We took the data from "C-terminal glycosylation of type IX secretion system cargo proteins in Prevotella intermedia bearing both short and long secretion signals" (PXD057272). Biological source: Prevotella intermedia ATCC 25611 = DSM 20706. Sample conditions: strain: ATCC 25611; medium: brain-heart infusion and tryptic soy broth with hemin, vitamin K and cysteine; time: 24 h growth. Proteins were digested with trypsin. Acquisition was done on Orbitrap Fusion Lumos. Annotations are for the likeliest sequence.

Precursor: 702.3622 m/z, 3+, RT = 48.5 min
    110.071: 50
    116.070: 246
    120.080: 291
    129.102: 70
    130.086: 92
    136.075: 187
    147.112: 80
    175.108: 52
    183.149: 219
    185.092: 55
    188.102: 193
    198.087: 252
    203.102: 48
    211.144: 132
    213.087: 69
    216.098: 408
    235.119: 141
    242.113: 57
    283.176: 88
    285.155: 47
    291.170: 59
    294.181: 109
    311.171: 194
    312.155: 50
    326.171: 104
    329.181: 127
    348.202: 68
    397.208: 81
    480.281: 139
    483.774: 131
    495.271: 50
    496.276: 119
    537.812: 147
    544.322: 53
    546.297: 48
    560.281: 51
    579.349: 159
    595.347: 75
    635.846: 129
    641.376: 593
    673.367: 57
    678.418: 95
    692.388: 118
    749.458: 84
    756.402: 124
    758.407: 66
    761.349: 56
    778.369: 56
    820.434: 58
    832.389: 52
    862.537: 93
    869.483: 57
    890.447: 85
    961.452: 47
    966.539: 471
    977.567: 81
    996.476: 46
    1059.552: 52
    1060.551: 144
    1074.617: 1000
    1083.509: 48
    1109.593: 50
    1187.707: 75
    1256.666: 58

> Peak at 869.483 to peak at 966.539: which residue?
The gap is 97.056, which matches proline (P), residue mass 97.053.

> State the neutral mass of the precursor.
It is 2104.065 Da, since (m/z − 1.00728) × 3 gives that value.

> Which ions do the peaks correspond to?
147.11 = y1, 294.18 = y2, 544.32 = y4, 641.38 = y5, 756.40 = y6, 869.48 = y7, 966.54 = y8, 483.77 = y8++, 1109.59 = y9, 1256.67 = y10, 203.10 = b2, 778.37 = b7, 996.48 = b9, 129.10 = y1-H2O, 130.09 = y1-NH3, 546.30 = y9-H2O++, 185.09 = b2-H2O, 242.11 = b3-H2O, 761.35 = b7-NH3, 832.39 = b8-NH3, 175.11 = a2, 326.17 = PID internal, 348.20 = PHL internal, 495.27 = PHLF internal, 560.28 = PIDPH internal, 673.37 = PIDPHL internal, 110.07 = imm(H), 120.08 = imm(F), 136.08 = imm(Y)

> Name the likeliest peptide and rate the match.
#1 TTGLQNYAFE[Methyl]PIDPHLFK (prob. 0.90)

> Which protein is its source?
Carboxypeptidase-like regulatory domain-containing protein (PIOMA14_II_0683, A0A0S3UP14), residues 382 to 399; the same sequence is also encoded elsewhere (other genes: 13).

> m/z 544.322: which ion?
The identity of the m/z 544.322 peak is y4: the last 4 residues (HLFK), charge 1+.

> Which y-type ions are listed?
y1, y2, y4, y5, y6, y7, y8, y9 and y10.

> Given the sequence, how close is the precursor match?
The theoretical m/z is 702.3616, which gives an error of +0.9 ppm.